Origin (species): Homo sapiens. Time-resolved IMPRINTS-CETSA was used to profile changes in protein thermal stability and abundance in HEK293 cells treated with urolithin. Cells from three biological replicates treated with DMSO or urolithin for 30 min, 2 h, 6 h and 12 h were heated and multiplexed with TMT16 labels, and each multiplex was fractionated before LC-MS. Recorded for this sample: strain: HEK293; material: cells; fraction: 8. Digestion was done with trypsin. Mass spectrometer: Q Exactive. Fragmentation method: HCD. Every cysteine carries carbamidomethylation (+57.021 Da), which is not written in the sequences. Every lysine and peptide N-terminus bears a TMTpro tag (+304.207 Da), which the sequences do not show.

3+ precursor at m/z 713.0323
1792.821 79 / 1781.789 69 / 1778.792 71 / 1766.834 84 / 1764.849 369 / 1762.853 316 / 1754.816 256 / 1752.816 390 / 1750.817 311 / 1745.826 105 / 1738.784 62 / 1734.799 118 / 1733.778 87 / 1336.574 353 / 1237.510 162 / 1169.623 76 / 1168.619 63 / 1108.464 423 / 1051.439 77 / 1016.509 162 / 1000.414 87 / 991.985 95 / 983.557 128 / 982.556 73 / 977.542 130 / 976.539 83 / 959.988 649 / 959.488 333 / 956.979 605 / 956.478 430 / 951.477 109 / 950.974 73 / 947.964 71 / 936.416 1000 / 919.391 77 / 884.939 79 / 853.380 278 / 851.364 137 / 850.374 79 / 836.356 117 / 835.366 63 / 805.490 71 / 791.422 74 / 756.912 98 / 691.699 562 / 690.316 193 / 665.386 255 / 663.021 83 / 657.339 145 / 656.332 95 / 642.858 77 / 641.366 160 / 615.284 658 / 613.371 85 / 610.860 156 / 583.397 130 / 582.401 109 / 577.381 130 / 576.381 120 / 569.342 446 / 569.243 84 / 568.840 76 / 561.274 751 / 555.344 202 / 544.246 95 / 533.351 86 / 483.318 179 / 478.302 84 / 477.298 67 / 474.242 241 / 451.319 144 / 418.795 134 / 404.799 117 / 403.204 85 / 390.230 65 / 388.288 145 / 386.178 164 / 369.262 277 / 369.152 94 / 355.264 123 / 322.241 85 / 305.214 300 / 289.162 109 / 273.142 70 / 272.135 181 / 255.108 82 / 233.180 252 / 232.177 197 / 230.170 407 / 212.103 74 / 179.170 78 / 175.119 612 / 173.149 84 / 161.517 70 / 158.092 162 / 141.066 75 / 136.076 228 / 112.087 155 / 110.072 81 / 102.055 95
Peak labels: {"imm(E)": 102.06, "imm(R-NH3)": 112.09, "imm(Y)": 136.08, "y1-NH3": 158.09, "y1": 175.12, "y2-NH3": 272.14, "y2": 289.16, "intact tag": 305.21, "b1++": 369.26, "y3-NH3": 386.18, "y3": 403.20, "b2++": 418.80, "y4": 474.24, "b3++": 483.32, "y5-NH3": 544.25, "y5": 561.27, "b5++": 569.34, "b6++": 642.86, "y6": 690.32, "parent-CH4SO+++": 691.70, "y7-H2O": 835.37, "y7-NH3": 836.36, "y7": 853.38, "y8-CH4SO": 936.42, "y8": 1000.41, "y9-CH4SO": 1051.44, "y10-CH4SO": 1108.46, "y11-CH4SO": 1237.51, "y12-CH4SO": 1336.57}
Proposed peptide: KVEGDM[+15.9949]YESANNR (99%)
Elemental formula: C77[13C]14H147N21[15N]4O31S
Intensity explained: 41%
Bond coverage: 11 of 12
Source protein: Histone acetyltransferase p300 (EP300, Q09472)
Protein positions: 614-626
Measured neutral mass: 2136.075 Da
Order not shown by the fragments: G4-D5